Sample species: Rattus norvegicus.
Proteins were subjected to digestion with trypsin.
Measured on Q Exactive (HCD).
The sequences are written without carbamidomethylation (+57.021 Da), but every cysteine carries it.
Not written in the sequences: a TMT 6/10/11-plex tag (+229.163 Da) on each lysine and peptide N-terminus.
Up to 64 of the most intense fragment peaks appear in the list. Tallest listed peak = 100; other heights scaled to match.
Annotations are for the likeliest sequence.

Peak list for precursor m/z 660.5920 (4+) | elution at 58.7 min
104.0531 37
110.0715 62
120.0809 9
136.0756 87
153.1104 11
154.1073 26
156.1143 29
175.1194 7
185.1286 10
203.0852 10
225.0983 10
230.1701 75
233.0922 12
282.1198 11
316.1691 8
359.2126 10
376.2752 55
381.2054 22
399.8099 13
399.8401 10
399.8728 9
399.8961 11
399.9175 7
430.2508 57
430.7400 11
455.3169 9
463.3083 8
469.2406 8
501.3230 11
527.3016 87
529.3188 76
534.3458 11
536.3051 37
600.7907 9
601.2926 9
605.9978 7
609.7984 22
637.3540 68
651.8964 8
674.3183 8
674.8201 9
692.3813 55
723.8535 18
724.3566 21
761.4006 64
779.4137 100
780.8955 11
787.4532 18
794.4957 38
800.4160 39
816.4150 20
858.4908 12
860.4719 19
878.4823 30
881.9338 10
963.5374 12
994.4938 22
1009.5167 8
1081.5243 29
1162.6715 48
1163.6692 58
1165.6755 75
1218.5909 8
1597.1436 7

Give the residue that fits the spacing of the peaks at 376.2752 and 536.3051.
Subtraction gives 160.0299, which matches the residue mass of cysteine (C) with carbamidomethylation (160.0306).

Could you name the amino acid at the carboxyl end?
Residue: lysine (K).

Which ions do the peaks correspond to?
* 376.2752 = y1
* 536.3051 = y2
* 637.3540 = y3
* 800.4160 = y4
* 469.2406 = y5++
* 994.4938 = y6
* 1081.5243 = y7
* 1218.5909 = y8
* 609.7984 = y8++
* 674.3183 = y9++
* 723.8535 = y10++
* 359.2126 = b1
* 430.2508 = b2
* 529.3188 = b3
* 692.3813 = b4
* 779.4137 = b5
* 878.4823 = b6
* 1009.5167 = b7
* 600.7907 = y8-H2O++
* 761.4006 = b5-H2O
* 860.4719 = b6-H2O
* 501.3230 = a3
* 185.1286 = int. AL
* 203.0852 = int. MA
* 225.0983 = int. HS
* 282.1198 = int. HSG
* 316.1691 = int. MAL
* 104.0531 = immonium M
* 110.0715 = immonium H
* 136.0756 = immonium Y
* 230.1701 = whole tag
* 601.2926 = y8-H2O++ isotope
* 674.8201 = y9++ isotope
* 724.3566 = y10++ isotope

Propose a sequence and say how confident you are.
* EAVYSVMALVEHSGHYTCK [secure]

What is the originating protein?
Platelet endothelial cell adhesion molecule (Pecam1, Q3SWT0), residues 276 to 294; the same sequence is also encoded elsewhere (other genes: 1).

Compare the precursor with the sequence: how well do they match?
The computed m/z is 660.5895; the error is therefore +3.8 ppm.